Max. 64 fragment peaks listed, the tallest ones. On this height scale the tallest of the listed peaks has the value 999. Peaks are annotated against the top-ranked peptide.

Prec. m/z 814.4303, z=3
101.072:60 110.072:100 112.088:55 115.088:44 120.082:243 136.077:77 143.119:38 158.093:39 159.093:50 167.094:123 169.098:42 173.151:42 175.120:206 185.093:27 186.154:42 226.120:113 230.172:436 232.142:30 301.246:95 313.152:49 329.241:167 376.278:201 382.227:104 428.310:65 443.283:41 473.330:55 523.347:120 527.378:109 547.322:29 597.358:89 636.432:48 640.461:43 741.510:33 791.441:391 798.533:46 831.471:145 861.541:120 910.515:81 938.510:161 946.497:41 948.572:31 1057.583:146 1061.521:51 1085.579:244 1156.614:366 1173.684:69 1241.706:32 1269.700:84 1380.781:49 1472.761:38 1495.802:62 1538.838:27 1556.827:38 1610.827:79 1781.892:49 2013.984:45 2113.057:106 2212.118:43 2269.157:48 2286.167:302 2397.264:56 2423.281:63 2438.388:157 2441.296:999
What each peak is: {"101.07": "Imm-Q", "112.09": "Imm-R-NH3", "120.08": "Imm-F", "158.09": "y1-NH3", "175.12": "y1", "230.17": "intact tag", "232.14": "y2", "301.25": "a1", "329.24": "b1", "428.31": "b2", "527.38": "b3", "547.32": "y5", "640.46": "b4", "741.51": "b5", "798.53": "b6", "831.47": "y8", "946.50": "y9", "1061.52": "y10", "1380.78": "b11", "1495.80": "b12", "1610.83": "b13", "1781.89": "b15", "2013.98": "y19", "2113.06": "y20", "2441.30": "parent"}
Peptide: [TMT6plex]-VVVITGFQGIDDDGNITTLGR, carrying a sodium ion in place of a proton (+21.982 Da) at an undetermined site, probability 0.90
From protein: Aspartokinase (lysC, Q0KCA5)
Taxon: Cupriavidus necator
Observed mass: 2440.269 Da

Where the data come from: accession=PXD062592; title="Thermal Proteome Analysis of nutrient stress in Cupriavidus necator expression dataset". Organism(s): Cupriavidus necator H16. Experimental condition: strain: H16; material: cells. Enzymatic digestion was performed using trypsin. Measurements were performed with Q Exactive as the instrument. The peak lists were processed by MaxQuant, which moves fragments of known charge to their 1+ m/z.